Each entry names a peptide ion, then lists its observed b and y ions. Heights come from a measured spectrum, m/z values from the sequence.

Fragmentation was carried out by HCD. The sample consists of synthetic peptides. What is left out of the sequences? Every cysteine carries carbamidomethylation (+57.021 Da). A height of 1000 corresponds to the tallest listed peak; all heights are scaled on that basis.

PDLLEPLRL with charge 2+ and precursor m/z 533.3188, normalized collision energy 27
{213.087, 960} b2 / {288.203, 30} y2 / {326.171, 870} b3 / {401.287, 20} y3 / {427.279, 10} y7²⁺ / {439.255, 210} b4 /
{467.771, 80} b8²⁺ / {498.340, 1000} y4 / {568.298, 210} b5 / {627.382, 880} y5 / {740.466, 640} y6 / {853.551, 460} y7 /
{968.578, 370} y8

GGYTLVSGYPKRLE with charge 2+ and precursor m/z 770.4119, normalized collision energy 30
{148.060, 102} y1 / {278.114, 153} b3 / {379.161, 203} b4 / {417.246, 68} y3 / {492.245, 254} b5 / {524.793, 68} y9²⁺ /
{581.335, 68} y10²⁺ / {591.314, 102} b6 / {631.859, 85} y11²⁺ / {640.343, 51} b12²⁺ / {642.393, 441} y5 / {805.457, 85} y6 /
{862.478, 356} y7 / {949.510, 1000} y8 / {1048.579, 525} y9 / {1161.663, 153} y10

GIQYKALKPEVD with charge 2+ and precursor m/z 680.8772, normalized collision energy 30
{171.113, 390} b2 / {233.113, 120} y2 / {299.171, 880} b3 / {459.209, 1000} y4 / {462.235, 220} b4 / {564.824, 130} b10²⁺ /
{587.304, 790} y5 / {590.330, 80} b5 / {595.824, 270} y10²⁺ / {614.358, 150} b11²⁺ / {661.367, 340} b6 / {700.388, 210} y6 /
{771.425, 440} y7 / {774.451, 530} b7 / {899.520, 450} y8 / {902.546, 220} b8 / {1062.583, 340} y9 / {1190.642, 60} y10

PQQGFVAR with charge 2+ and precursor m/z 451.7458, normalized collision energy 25
{175.119, 50} y1 / {226.119, 620} b2 / {246.156, 60} y2 / {345.224, 70} y3 / {354.177, 140} b3 / {403.219, 100} y7²⁺ /
{411.199, 10} b4 / {492.293, 40} y4 / {549.314, 380} y5 / {558.267, 10} b5 / {657.336, 20} b6 / {677.373, 1000} y6 /
{805.432, 240} y7

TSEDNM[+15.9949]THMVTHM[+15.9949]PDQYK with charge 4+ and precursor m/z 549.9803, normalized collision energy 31
{147.113, 310} y1 / {189.087, 660} b2 / {310.176, 110} y2 / {325.661, 60} y5²⁺ / {399.179, 40} y6²⁺ / {438.235, 180} y3 /
{467.708, 180} y7²⁺ / {468.213, 130} y11³⁺ / {518.232, 190} y8²⁺ / {553.262, 50} y4 / {567.766, 100} y9²⁺ / {588.922, 50} y14³⁺ /
{627.264, 290} y15³⁺ / {633.286, 130} y10²⁺ / {650.314, 1000} y5 / {670.278, 280} y16³⁺ / {699.289, 270} y17³⁺ / {701.816, 220} y11²⁺ /
{752.340, 160} y12²⁺ / {797.350, 250} y6 / {940.392, 130} y15²⁺

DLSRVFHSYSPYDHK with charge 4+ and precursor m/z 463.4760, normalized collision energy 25
{142.589, 70} y2²⁺ / {147.113, 20} y1 / {229.118, 50} b2 / {284.172, 210} y2 / {330.161, 150} y5²⁺ / {373.677, 20} y6²⁺ /
{399.199, 280} y3 / {428.227, 100} b7²⁺ / {455.209, 30} y7²⁺ / {471.743, 120} b8²⁺ / {472.251, 80} b4 / {498.725, 80} y8²⁺ /
{541.595, 340} y13³⁺ / {553.275, 160} b9²⁺ / {562.262, 220} y4 / {567.254, 100} y9²⁺ / {568.930, 50} b14³⁺ / {571.320, 60} b5 /
{579.290, 70} y14³⁺ / {596.791, 1000} b10²⁺ / {659.315, 230} y5 / {718.388, 100} b6 / {746.347, 50} y6 / {784.362, 50} b13²⁺ /
{855.447, 20} b7

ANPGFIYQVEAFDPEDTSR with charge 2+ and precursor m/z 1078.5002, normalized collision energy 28
{175.119, 22} y1 / {186.087, 65} b2 / {340.162, 76} b4 / {363.199, 109} y3 / {478.226, 22} y4 / {487.230, 207} b5 /
{600.314, 217} b6 / {704.321, 793} y6 / {763.377, 87} b7 / {819.348, 283} y7 / {891.436, 87} b8 / {966.416, 228} y8 /
{985.960, 1000} y17²⁺ / {990.504, 152} b9 / {1037.453, 261} y9 / {1119.547, 65} b10 / {1166.496, 457} y10 / {1190.584, 65} b11 /
{1265.564, 315} y11 / {1337.652, 33} b12 / {1393.623, 196} y12 / {1556.686, 239} y13 / {1669.770, 87} y14